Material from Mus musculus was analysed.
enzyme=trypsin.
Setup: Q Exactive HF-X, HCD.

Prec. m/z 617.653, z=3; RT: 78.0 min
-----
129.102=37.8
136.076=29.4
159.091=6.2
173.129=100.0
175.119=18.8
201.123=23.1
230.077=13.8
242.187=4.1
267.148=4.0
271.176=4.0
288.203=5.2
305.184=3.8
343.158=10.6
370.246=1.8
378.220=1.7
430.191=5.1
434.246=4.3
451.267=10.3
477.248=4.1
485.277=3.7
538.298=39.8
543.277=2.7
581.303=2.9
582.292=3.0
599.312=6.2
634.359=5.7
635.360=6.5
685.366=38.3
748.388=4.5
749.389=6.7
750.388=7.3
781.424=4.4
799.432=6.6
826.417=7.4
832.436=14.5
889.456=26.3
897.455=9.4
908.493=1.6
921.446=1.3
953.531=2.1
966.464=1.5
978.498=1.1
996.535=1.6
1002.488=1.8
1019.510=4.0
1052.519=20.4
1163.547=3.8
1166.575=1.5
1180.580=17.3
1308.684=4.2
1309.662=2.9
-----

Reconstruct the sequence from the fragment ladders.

The neutral mass is 1849.937 Da for the 3+ precursor at m/z 617.653.

y ions, from the C-terminus, starting at water plus a proton (19.018):
y1 175.119: +156.101 = R
y2 288.203: +113.084 = L/I
y3 451.267: +163.064 = Y
y4 538.298: +87.031 = S
y5 685.366: +147.068 = F
y6 832.436: +147.070 = F
y7 889.456: +57.020 = G
y8 1052.519: +163.063 = Y
y9 1180.580: +128.061 = Q
y10 1308.684: +128.104 = K
The whole peptide (MH+) lies 542.26 above the last y ion, matching an unread stretch

The b ions, taken from the N-terminus, build up from a proton (1.007):
b2 201.123: +200.116 = a gap, perhaps L/I + S, or T + V
b4 430.191: +229.068 = a gap, perhaps D + N
b5 543.277: +113.086 = L/I
b7 799.432: +256.155 = a gap, perhaps K + Q
b9 1019.510: +220.078 = a gap, perhaps G + Y
b10 1166.575: +147.065 = F

That gives [200.116 Da][229.068 Da]LKQYGFFSYLR; these steps do not settle the rest. Read L as L or I.

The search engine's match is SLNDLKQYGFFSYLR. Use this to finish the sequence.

200.116: SL, 200.116 by calculation
229.068: ND, 229.070 by calculation
Its calculated mass is 1849.936 Da, and the precursor gives 1849.937.

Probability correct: 99%
Fragment ions:
a2+	173.129
y4+	538.298
y5+	685.366
Y immonium	136.076
y7+	889.456
b2+	201.123
y8+	1052.519
y1+	175.119
y9+	1180.580
y6+	832.436
int. ND	230.077
y3+	451.267
b7+	799.432
y2+	288.203
b4+	430.191
b7-H2O+	781.424
y10+	1308.684
int. LK	242.187
int. KQYG	477.248
y2-NH3+	271.176
b9+	1019.510
y9-NH3+	1163.547
b5+	543.277
b9-NH3+	1002.488
int. LKQ	370.246
b10+	1166.575